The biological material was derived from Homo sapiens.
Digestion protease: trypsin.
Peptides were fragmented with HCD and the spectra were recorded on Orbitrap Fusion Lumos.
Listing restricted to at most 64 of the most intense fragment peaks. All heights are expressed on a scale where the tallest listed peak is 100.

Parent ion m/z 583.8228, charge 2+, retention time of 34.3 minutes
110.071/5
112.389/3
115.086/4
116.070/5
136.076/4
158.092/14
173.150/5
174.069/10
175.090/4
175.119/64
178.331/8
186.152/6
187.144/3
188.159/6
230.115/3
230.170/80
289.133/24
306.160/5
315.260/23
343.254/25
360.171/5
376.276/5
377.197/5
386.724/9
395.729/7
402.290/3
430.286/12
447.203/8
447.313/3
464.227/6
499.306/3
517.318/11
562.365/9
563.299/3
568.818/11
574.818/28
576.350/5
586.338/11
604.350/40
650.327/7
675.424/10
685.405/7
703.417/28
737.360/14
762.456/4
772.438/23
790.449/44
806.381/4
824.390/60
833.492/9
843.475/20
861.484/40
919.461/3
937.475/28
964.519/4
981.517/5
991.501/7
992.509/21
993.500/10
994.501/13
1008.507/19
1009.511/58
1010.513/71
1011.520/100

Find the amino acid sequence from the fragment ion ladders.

Precursor record: m/z 583.8228 | charge 2+ | neutral mass 1165.631 Da.

y series (read from the C-terminus; start 19.018, water plus a proton):
y1 175.119: +156.101 = R
y2 306.160: +131.041 = M
y3 377.197: +71.037 = A
y4 464.227: +87.030 = S
y5 563.299: +99.072 = V
y6 650.327: +87.028 = S
y7 737.360: +87.033 = S
y8 824.390: +87.030 = S
Beyond the last y ion, up to the whole peptide (MH+): 342.25 = L/I with the terminal +229.16

b series read N-terminus first; origin at a proton (1.007):
b1 343.254: +342.247 = L/I with the terminal +229.16
b2 430.286: +87.032 = S
b3 517.318: +87.032 = S
b4 604.350: +87.032 = S
b5 703.417: +99.067 = V
b6 790.449: +87.032 = S
b7 861.484: +71.035 = A
Gap from the last b ion to MH+ - H2O: 287.14 = possibly M + R, or T + W (order not shown)

The match is [TMT6plex]-LSSSVSAMR (calculated mass 1165.633 Da). The ladders do not distinguish L from I.

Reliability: 99%
Labelled peaks:
m/z 175.119: y1
m/z 306.160: y2
m/z 377.197: y3
m/z 464.227: y4
m/z 563.299: y5
m/z 650.327: y6
m/z 737.360: y7
m/z 824.390: y8
m/z 343.254: b1
m/z 430.286: b2
m/z 517.318: b3
m/z 604.350: b4
m/z 703.417: b5
m/z 790.449: b6
m/z 861.484: b7
m/z 158.092: y1-NH3
m/z 289.133: y2-NH3
m/z 360.171: y3-NH3
m/z 447.203: y4-NH3
m/z 806.381: y8-H2O
m/z 499.306: b3-H2O
m/z 586.338: b4-H2O
m/z 685.405: b5-H2O
m/z 772.438: b6-H2O
m/z 843.475: b7-H2O
m/z 315.260: a1
m/z 402.290: a2
m/z 675.424: a5
m/z 762.456: a6
m/z 833.492: a7
m/z 574.818: precursor-H2O²⁺
m/z 230.170: whole tag